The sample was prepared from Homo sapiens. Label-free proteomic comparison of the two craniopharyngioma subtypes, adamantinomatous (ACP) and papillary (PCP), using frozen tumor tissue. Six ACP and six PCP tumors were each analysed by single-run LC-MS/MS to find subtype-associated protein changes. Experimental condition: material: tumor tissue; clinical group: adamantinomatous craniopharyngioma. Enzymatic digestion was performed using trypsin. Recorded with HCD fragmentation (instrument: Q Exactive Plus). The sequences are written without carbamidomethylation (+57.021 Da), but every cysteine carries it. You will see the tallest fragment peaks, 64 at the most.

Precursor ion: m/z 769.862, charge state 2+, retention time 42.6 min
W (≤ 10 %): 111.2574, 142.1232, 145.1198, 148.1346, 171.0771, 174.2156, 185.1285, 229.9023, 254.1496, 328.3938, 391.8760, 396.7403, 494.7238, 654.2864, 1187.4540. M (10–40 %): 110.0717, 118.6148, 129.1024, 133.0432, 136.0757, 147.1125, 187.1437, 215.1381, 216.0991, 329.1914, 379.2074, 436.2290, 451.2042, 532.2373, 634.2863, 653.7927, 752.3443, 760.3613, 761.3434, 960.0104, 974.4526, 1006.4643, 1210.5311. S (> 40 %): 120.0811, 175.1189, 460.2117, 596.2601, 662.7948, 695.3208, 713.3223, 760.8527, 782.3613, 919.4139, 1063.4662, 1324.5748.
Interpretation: LTGGFGSHSVCGGFR
Estimated confidence: near certain
Next best: none in contention
PTMs: only the fixed ones
Chemical formula: C66H99N21O20S
Monoisotopic mass: 1537.7096 Da
Bonds covered: 13 of 14
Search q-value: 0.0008
Marked peaks:
- 110.0717: H immonium
- 120.0811: F immonium
- 133.0432: C(cam) immonium
- 175.1189: y1
- 187.1437: a2
- 215.1381: b2
- 216.0991: int(TGG)
- 254.1496: b3-H2O
- 379.2074: y3
- 436.2290: y4
- 451.2042: y8-H2O 2+
- 460.2117: y8 2+
- 494.7238: y9-H2O 2+
- 532.2373: y10 2+
- 596.2601: y5
- 634.2863: y12 2+
- 653.7927: y13-H2O 2+
- 654.2864: y13-NH3 2+
- 662.7948: y13 2+
- 695.3208: y6
- 713.3223: y14 2+
- 760.8527: precursor-H2O 2+
- 761.3434: precursor-NH3 2+
- 782.3613: y7
- 919.4139: y8
- 1006.4643: y9
- 1063.4662: y10
- 1210.5311: y11
- 1324.5748: y13